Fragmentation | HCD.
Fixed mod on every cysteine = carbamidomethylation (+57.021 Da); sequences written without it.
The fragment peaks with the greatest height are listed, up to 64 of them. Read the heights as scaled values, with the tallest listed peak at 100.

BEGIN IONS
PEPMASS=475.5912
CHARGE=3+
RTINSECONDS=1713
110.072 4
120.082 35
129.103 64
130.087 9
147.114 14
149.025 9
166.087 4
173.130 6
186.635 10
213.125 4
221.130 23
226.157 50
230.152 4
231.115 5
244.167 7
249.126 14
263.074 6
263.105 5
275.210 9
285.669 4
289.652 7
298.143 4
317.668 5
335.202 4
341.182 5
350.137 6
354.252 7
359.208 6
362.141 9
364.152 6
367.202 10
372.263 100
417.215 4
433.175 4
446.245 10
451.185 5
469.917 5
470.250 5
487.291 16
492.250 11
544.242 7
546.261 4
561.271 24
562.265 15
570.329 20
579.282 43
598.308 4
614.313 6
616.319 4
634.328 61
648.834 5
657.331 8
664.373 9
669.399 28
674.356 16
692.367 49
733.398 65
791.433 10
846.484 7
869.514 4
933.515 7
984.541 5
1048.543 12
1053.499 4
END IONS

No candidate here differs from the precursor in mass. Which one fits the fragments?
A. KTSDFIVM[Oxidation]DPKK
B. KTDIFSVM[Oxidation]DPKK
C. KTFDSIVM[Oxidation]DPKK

Answer: C (KTFDSIVM[Oxidation]DPKK).

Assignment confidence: 99%
Fragment annotation:
y1 147.114
y2 275.210
y3 372.263
y3²⁺ 186.635
y4 487.291
y5 634.328
y5²⁺ 317.668
y6 733.398
y6²⁺ 367.202
y7 846.484
y8 933.515
y9 1048.543
y10²⁺ 598.308
y11²⁺ 648.834
b2 230.152
b4 492.250
b5 579.282
b6 692.367
b7 791.433
b9 1053.499
y1-H2O 129.103
y1-NH3 130.087
y3-H2O 354.252
y5-CH4SO 570.329
y5-H2O 616.319
y5-CH4SO²⁺ 285.669
y6-CH4SO 669.399
y6-CH4SO²⁺ 335.202
y8-CH4SO 869.514
y9-CH4SO 984.541
b2-NH3 213.125
b3-H2O 359.208
b5-H2O 561.271
b6-H2O 674.356
a6 664.373
p-NH3³⁺ 469.917
int(TF-CO) 221.130
int(PK) 226.157
int(TF-H2O) 231.115
int(TF) 249.126
int(M[Oxidation]D) 263.074
int(FD) 263.105
int(DPK) 341.182
int(FDS) 350.137
int(VM[Oxidation]D) 362.141
int(TFD) 364.152
int(TFDS) 451.185
Imm-F 120.082
p-NH3³⁺ iso1 470.250